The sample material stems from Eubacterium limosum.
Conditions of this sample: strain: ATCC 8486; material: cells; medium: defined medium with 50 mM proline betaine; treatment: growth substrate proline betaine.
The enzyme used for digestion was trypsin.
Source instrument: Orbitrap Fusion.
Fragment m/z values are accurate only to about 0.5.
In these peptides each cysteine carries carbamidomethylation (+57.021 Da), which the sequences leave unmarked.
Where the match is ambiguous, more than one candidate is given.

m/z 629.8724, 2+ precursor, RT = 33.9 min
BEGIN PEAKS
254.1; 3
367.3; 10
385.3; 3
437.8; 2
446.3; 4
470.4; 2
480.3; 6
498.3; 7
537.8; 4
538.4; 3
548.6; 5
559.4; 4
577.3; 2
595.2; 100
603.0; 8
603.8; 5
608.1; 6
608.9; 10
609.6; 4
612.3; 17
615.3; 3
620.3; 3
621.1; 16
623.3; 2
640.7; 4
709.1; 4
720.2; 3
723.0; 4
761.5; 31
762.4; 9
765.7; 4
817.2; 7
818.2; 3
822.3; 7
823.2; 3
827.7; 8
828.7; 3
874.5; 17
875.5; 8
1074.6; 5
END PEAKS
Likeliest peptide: KVGPRGAFLTGR (confidence 45%); anything else (confidence 55%)
Interpreted peaks:
446.3: y4
538.4: b5
577.3: b6-H2O
595.2: b6
621.1: precursor-H2O^2